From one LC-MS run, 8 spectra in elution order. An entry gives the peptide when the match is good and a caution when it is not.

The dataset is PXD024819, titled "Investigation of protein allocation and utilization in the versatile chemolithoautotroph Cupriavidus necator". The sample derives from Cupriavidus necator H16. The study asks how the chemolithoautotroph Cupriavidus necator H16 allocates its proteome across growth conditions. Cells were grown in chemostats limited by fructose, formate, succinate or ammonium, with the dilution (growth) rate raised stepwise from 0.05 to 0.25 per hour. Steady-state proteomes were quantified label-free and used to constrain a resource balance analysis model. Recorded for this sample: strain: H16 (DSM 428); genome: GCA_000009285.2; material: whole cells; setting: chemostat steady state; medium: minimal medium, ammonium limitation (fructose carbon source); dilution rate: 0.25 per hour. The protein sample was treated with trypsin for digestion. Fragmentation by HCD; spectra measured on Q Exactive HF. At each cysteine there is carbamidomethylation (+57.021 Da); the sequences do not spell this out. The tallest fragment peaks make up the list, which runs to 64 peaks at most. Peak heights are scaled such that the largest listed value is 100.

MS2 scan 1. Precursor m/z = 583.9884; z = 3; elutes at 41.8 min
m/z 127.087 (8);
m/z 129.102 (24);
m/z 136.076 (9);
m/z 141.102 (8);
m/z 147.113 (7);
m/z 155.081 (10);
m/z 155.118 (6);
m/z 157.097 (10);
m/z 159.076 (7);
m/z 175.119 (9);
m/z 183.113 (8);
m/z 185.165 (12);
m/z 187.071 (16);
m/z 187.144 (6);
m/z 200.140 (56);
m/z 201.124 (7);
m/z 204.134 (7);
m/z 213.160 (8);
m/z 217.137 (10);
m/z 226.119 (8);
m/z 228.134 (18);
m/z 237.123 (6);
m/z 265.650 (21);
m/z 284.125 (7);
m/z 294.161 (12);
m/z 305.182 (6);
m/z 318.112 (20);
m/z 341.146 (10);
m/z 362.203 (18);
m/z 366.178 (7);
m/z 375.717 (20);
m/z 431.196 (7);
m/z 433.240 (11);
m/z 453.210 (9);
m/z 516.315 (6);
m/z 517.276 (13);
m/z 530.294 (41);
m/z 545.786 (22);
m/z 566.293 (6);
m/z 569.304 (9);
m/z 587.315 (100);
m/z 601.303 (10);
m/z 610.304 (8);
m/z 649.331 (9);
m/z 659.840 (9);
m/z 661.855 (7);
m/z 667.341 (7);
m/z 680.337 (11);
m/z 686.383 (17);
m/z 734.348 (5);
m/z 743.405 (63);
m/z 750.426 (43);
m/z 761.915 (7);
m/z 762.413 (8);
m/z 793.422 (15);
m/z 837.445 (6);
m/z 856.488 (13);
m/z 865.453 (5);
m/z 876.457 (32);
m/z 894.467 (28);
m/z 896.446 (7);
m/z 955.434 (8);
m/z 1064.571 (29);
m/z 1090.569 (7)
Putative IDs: {"NILSHDLTLGVGPAGTGK": "99%"}
Mods: none
Calculated monoisotopic mass: 1748.9421 Da
Explained intensity: 66%
Species: Cupriavidus necator
Observed mass: 1748.943 Da
What each peak is: internal GP-CO at 127.09; y1-H2O at 129.10; y1 at 147.11; internal GP at 155.08; internal GV at 157.10; internal GT at 159.08; internal LS-H2O at 183.11; a2 at 200.14; internal LS at 201.12; y2 at 204.13; internal GPA at 226.12; b2 at 228.13; y6++ at 265.65; y7++ at 294.16; y3 at 305.18; y4 at 362.20; internal HDL at 366.18; y5 at 433.24; internal LSHD at 453.21; y6 at 530.29; y7-H2O at 569.30; y7 at 587.32; y14++ at 661.86; b6 at 680.34; y8 at 686.38; y9 at 743.41; y16++ at 761.92; y16++ 13C at 762.41; b7 at 793.42; y10 at 856.49; b8-H2O at 876.46; b8 at 894.47; b10 at 1064.57
Apparently also in the isolation window: GEMIVEGPADPHDILR/3 at m/z 583.63, with y1 at 175.12; b2 at 187.07; b3 at 318.11; b4 at 431.20; y4 at 516.32; y6 at 750.43; y7 at 865.45; y10 at 1090.57

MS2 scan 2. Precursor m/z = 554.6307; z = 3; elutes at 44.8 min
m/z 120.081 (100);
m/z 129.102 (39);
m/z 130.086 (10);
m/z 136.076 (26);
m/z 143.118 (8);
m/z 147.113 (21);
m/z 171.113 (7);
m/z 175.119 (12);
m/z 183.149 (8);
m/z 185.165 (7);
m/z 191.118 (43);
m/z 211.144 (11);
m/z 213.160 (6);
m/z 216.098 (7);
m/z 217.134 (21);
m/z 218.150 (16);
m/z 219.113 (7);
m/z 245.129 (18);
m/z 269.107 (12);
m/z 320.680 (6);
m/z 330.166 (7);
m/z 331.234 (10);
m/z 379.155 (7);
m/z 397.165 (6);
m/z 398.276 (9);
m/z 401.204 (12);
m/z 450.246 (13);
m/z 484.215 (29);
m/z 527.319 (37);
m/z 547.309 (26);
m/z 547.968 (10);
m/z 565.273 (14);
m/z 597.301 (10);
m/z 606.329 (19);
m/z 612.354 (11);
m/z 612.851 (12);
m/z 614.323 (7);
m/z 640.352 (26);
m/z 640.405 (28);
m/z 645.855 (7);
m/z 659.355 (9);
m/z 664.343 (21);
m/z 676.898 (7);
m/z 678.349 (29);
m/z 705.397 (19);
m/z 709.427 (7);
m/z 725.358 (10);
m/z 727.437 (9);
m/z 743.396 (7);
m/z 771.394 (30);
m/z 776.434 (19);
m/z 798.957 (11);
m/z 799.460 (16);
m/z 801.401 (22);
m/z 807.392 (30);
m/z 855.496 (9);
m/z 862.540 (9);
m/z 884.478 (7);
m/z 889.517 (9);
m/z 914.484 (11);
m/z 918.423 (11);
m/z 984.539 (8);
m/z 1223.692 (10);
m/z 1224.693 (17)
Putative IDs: {"KGVLEISQEMSELAK": "99%"}
Mods: none
Calculated monoisotopic mass: 1660.8706 Da
Explained intensity: 31%
Observed mass: 1660.870 Da
What each peak is: y1-H2O at 129.10; y1-NH3 at 130.09; y1 at 147.11; y2 at 218.15; internal EIS at 330.17; y3 at 331.23; b4 at 398.28; internal SELA at 401.20; b5 at 527.32; y5 at 547.31; b6 at 640.41; y6 at 678.35; b7-H2O at 709.43; b7 at 727.44; y7 at 807.39; b8 at 855.50; y8-NH3 at 918.42; b9 at 984.54
Apparently also in the isolation window: AFQMHPFKPLVLHVDFQR/4 at m/z 553.30, with y1 at 175.12; b2 at 219.11; y3 at 450.25; y4 at 565.27; y5 at 664.34; y6 at 801.40; y7 at 914.48; y10 at 1223.69

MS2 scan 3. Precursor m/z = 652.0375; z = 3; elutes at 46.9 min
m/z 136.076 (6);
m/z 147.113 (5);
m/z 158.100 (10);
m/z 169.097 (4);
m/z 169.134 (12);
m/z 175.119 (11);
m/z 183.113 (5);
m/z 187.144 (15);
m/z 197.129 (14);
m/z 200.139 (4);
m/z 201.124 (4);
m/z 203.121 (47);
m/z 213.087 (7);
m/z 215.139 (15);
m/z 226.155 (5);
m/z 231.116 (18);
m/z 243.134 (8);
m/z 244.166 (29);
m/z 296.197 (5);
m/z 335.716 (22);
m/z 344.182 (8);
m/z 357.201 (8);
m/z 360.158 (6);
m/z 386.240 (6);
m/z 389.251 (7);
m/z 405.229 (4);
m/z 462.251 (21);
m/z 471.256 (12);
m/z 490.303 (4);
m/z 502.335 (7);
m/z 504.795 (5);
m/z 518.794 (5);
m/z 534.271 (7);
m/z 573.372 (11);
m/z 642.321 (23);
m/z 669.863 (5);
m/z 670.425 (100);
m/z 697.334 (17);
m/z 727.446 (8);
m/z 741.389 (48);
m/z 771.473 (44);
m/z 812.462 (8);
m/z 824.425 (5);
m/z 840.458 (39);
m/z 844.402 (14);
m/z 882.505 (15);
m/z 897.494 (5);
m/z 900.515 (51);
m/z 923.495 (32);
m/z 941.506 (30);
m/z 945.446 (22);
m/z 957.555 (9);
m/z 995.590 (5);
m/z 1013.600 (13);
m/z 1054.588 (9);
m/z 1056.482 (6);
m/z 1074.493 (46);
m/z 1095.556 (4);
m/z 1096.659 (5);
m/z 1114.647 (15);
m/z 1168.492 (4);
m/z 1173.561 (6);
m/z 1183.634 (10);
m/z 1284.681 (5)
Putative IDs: {"ALREGDVVTLETPALTLR": "99%"}
Mods: none
Calculated monoisotopic mass: 1953.0895 Da
Explained intensity: 65%
Observed mass: 1953.091 Da
What each peak is: internal PA at 169.10; y1 at 175.12; internal VT-H2O at 183.11; internal TL-CO at 187.14; internal TL-H2O at 197.13; internal VT at 201.12; internal TL at 215.14; internal LE at 243.13; y6++ at 335.72; internal TLE at 344.18; y7++ at 386.24; y3 at 389.25; b9-H2O++ at 462.25; b9++ at 471.26; y4 at 502.34; b10-H2O++ at 518.79; y5 at 573.37; b6 at 642.32; y6 at 670.43; b7 at 741.39; y7 at 771.47; a8 at 812.46; b8 at 840.46; y8-H2O at 882.51; y8 at 900.52; b9-H2O at 923.50; b9 at 941.51; y9-H2O at 995.59; y9 at 1013.60; b10 at 1054.59; y10 at 1114.65; b11 at 1183.63; b12 at 1284.68

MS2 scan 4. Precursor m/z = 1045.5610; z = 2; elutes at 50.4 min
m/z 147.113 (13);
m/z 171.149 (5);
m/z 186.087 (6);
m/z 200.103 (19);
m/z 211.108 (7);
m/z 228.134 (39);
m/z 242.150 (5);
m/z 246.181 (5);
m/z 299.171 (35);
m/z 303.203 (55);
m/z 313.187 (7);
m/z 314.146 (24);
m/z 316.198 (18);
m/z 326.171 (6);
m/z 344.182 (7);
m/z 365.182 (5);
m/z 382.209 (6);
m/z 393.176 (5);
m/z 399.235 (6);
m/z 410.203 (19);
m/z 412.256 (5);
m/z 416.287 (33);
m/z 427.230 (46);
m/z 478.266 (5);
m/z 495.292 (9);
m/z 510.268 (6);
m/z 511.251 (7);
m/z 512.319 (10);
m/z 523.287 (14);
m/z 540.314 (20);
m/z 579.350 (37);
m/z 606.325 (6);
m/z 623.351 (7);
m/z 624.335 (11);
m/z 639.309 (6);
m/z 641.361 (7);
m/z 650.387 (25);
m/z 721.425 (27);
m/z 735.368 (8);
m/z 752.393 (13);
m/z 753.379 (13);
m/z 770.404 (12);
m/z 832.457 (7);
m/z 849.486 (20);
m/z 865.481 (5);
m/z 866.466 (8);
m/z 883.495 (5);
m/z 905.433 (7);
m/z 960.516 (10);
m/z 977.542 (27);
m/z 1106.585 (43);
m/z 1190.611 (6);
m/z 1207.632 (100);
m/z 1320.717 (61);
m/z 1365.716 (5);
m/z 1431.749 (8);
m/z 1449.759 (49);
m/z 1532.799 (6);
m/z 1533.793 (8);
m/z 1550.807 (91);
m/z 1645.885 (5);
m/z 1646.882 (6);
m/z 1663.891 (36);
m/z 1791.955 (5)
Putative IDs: {"LNAQLTELTEQQAAYIGVK": "99%"}
Mods: none
Calculated monoisotopic mass: 2089.1055 Da
Explained intensity: 91%
Species: Cupriavidus necator
Observed mass: 2089.107 Da
What each peak is: y1 at 147.11; internal NA at 186.09; internal AQ at 200.10; b2-NH3 at 211.11; b2 at 228.13; internal QL at 242.15; y2 at 246.18; b3 at 299.17; y3 at 303.20; internal AQL at 313.19; internal NAQ at 314.15; internal LTE-H2O at 326.17; internal LTE at 344.18; a4 at 399.24; b4-NH3 at 410.20; y4 at 416.29; b4 at 427.23; a5 at 512.32; b5-NH3 at 523.29; b5 at 540.31; y5 at 579.35; b6-H2O at 623.35; b6-NH3 at 624.34; b6 at 641.36; y6 at 650.39; y7 at 721.43; b7-H2O at 752.39; b7-NH3 at 753.38; b7 at 770.40; y15++ at 832.46; y8 at 849.49; b8-H2O at 865.48; b8-NH3 at 866.47; b8 at 883.50; y9-NH3 at 960.52; y9 at 977.54; y10 at 1106.59; y11-NH3 at 1190.61; y11 at 1207.63; y12 at 1320.72; y13-H2O at 1431.75; y13 at 1449.76; y14-H2O at 1532.80; y14-NH3 at 1533.79; y14 at 1550.81; y15-H2O at 1645.89; y15-H2O 13C at 1646.88; y15 at 1663.89; y16 at 1791.96

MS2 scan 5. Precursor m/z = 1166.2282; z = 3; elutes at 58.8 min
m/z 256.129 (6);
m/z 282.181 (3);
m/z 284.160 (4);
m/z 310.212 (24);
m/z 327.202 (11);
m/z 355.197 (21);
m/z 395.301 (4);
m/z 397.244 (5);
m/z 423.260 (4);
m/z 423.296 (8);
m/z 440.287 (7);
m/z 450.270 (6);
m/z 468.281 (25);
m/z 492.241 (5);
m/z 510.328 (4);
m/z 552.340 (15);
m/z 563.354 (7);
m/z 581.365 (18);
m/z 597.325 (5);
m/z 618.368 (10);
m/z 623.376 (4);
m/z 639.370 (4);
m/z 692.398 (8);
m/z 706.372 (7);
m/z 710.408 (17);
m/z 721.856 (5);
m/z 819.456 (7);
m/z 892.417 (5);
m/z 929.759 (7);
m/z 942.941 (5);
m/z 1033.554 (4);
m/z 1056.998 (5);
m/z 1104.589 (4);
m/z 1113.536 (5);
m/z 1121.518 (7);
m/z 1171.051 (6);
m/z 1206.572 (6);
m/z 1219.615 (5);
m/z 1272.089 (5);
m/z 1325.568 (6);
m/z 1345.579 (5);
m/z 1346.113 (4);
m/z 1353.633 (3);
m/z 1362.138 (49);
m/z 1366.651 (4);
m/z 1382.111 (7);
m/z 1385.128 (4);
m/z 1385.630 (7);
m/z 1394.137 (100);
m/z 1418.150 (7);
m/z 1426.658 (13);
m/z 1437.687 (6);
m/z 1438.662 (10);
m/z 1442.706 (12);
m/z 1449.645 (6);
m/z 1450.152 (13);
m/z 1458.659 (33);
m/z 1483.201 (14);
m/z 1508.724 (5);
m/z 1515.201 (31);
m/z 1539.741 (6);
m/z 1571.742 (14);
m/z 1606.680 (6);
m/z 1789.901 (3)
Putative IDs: {"ASPVLLEPM[+15.9949]MAVEVETPEDYTGTVMGDLSSRR": "80%", "ASPVLLEPMM[+15.9949]AVEVETPEDYTGTVMGDLSSRR": "5%"}
The site of the modification is ambiguous.
Species: Cupriavidus necator
Observed mass: 3495.663 Da
What each peak is (best match): b3 at 256.13; internal SPV at 284.16; internal PVL at 310.21; a4 at 327.20; b4 at 355.20; internal SPVL at 397.24; internal PVLL at 423.30; a5 at 440.29; b5-H2O at 450.27; b5 at 468.28; internal PVLLE at 552.34; b6-H2O at 563.35; b6 at 581.37; y5 at 618.37; b7-H2O at 692.40; b7 at 710.41; y13++ at 721.86; y16++ at 892.42; y17++ at 942.94; y19++ at 1057.00; y30+++ at 1113.54; y20++ at 1121.52; y21++ at 1171.05; y22++ at 1206.57; y23++ at 1272.09; y25-CH4SO++ at 1362.14; y25-H2O++ at 1385.13; y25-NH3++ at 1385.63; y25++ at 1394.14; y26-CH4SO++ at 1426.66; y13 at 1442.71; y26-H2O++ at 1449.65; y26-NH3++ at 1450.15; y26++ at 1458.66; y27-CH4SO++ at 1483.20; y27++ at 1515.20; y28-CH4SO++ at 1539.74; y28++ at 1571.74

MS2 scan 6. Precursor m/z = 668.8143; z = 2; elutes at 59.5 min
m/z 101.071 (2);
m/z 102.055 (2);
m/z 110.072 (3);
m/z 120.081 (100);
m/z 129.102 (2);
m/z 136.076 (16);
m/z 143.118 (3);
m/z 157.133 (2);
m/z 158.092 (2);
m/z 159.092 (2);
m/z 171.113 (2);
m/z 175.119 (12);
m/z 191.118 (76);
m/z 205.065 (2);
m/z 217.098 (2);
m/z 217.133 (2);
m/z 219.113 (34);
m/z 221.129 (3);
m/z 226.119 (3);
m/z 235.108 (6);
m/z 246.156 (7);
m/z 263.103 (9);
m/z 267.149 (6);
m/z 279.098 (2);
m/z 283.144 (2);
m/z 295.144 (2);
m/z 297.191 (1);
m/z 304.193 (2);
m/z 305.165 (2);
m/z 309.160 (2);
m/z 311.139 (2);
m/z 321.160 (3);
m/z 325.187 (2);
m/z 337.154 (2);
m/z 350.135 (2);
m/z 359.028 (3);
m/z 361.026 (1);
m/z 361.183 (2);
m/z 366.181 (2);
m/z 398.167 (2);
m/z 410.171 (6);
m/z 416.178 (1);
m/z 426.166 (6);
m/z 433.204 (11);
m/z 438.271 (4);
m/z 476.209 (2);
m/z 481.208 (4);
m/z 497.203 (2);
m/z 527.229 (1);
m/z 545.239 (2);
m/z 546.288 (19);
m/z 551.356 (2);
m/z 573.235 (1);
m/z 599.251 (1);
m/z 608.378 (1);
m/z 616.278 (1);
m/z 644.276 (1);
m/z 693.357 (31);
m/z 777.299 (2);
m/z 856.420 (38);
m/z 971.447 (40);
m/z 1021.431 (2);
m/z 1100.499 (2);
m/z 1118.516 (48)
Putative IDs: {"AFFDYFIEER": "99%"}
Mods: none
Calculated monoisotopic mass: 1335.6136 Da
Explained intensity: 87%
Species: Cupriavidus necator
Observed mass: 1335.614 Da
What each peak is: imm. E at 102.06; imm. F at 120.08; imm. Y at 136.08; y1-NH3 at 158.09; y1 at 175.12; a2 at 191.12; b2 at 219.11; internal FD-CO at 235.11; internal FD at 263.10; internal FF-CO at 267.15; internal DY at 279.10; internal YF-CO at 283.14; internal FF at 295.14; internal YF at 311.14; b3 at 366.18; internal FFD at 410.17; y3-NH3 at 416.18; internal FDY at 426.17; y3 at 433.20; b4 at 481.21; y4 at 546.29; internal FFDY at 573.24; a5 at 616.28; b5 at 644.28; y5 at 693.36; y6 at 856.42; y7 at 971.45; y8-H2O at 1100.50; y8 at 1118.52

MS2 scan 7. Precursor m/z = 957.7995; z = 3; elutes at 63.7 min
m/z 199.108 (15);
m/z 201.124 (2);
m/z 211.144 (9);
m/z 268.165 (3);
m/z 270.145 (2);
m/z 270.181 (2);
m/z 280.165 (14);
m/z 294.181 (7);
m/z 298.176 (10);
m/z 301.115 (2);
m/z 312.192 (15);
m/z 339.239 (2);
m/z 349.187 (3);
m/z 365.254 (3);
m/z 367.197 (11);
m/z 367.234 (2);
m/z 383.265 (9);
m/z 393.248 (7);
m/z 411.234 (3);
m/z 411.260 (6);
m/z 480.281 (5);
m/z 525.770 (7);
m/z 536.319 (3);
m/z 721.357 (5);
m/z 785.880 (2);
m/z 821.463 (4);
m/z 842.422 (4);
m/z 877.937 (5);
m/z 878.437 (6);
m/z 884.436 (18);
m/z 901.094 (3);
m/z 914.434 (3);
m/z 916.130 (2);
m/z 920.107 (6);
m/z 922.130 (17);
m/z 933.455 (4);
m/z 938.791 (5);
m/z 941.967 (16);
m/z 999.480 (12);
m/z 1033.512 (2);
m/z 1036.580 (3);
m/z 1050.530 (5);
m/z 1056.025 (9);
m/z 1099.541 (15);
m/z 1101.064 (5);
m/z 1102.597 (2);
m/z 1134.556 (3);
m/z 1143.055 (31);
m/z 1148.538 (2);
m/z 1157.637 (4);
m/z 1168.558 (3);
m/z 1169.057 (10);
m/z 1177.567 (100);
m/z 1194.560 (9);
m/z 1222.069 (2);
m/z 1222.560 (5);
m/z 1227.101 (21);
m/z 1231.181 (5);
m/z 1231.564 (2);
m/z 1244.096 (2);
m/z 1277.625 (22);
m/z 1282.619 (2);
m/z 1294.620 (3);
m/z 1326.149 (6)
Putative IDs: {"IPTVCSSLDQSLEYLDNDREFLTR": "90%"}
Mods: only the fixed ones
Calculated monoisotopic mass: 2870.3756 Da
Explained intensity: 20%
Species: Cupriavidus necator
Observed mass: 2870.377 Da
What each peak is: b2 at 211.14; b3-H2O at 294.18; b3 at 312.19; a4 at 383.27; b4-H2O at 393.25; y6++ at 411.23; b4 at 411.26; y8++ at 525.77; y4 at 536.32; y11++ at 721.36; y12++ at 785.88; y6 at 821.46; y13++ at 842.42; y23+++ at 920.11; y8-NH3 at 1033.51; y8 at 1050.53; y9-NH3 at 1148.54; y20-H2O++ at 1222.07; y20-NH3++ at 1222.56

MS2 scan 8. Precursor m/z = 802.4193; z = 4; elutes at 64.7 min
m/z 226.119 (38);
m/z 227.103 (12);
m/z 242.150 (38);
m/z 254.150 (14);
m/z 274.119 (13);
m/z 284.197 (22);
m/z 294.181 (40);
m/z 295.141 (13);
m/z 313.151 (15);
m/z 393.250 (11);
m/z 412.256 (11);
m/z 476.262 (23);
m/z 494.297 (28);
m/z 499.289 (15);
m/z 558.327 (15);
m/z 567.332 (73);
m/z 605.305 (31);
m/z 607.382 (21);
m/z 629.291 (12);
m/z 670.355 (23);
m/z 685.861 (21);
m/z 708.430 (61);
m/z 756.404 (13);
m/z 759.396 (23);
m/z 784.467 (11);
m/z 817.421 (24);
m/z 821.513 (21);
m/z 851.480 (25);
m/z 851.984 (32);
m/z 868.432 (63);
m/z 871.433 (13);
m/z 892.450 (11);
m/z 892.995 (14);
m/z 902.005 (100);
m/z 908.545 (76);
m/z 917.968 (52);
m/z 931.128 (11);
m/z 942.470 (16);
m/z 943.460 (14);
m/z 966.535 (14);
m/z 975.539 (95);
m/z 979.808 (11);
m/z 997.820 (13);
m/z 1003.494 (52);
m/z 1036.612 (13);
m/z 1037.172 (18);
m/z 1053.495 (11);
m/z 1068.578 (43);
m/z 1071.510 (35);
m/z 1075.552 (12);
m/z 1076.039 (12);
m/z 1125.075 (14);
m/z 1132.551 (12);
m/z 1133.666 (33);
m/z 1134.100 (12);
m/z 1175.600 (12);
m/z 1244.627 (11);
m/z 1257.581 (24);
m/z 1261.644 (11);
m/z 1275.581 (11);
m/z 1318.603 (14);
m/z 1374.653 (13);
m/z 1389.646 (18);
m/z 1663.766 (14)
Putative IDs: {"AVLQSWADAEWFTSRPEVPQSLTITVFK": "99%"}
Mods: none
Calculated monoisotopic mass: 3205.6448 Da
Explained intensity: 63%
Species: Cupriavidus necator
Observed mass: 3205.648 Da
What each peak is: internal PQ at 226.12; internal PE at 227.10; internal LQ at 242.15; internal SW at 274.12; b3 at 284.20; y2 at 294.18; internal PQS-H2O at 295.14; internal PQS at 313.15; y3 at 393.25; b4 at 412.26; y4 at 494.30; b5 at 499.29; y10-H2O++ at 558.33; y10++ at 567.33; y5 at 607.38; y6 at 708.43; b7 at 756.40; y7 at 821.51; y15++ at 851.48; y15++ 13C at 851.98; b8 at 871.43; y16-H2O++ at 893.00; y16++ at 902.01; y8 at 908.55; b9 at 942.47; y17-H2O++ at 966.54; y17++ at 975.54; y9 at 1036.61; b10-H2O at 1053.50; y18++ at 1068.58; b10 at 1071.51; y10 at 1133.67; b11 at 1257.58; y22++ at 1261.64